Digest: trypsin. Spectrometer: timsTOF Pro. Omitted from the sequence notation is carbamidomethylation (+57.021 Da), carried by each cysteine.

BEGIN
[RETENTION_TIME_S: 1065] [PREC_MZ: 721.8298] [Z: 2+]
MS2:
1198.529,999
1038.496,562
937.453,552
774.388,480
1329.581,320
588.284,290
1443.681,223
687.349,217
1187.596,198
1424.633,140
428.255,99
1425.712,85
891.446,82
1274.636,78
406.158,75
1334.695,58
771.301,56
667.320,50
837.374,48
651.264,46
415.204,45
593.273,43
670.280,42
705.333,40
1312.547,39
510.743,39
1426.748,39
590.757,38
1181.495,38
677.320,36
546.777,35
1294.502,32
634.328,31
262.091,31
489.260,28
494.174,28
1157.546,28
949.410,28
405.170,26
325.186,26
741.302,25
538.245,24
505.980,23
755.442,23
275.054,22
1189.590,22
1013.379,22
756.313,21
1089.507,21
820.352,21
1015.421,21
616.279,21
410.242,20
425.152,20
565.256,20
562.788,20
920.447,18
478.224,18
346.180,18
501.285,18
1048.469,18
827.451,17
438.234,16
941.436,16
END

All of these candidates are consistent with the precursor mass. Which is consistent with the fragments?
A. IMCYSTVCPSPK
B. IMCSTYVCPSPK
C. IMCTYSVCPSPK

IMCTYSVCPSPK, labeled C. Matched b and y ions by option: 9 for A, 9 for B and 11 for C.

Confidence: 99%
What each peak is:
405.170  b3
410.242  y4-H2O
425.152  int(CTY)
428.255  y4
510.743  y9-H2O^2
588.284  y5
590.757  y10-H2O^2
651.264  b5-H2O
687.349  y6
756.313  b6
774.388  y7
837.374  b7-H2O
937.453  y8
1015.421  b8
1038.496  y9
1181.495  b10-H2O
1198.529  y10
1312.547  y11-NH3
1329.581  y11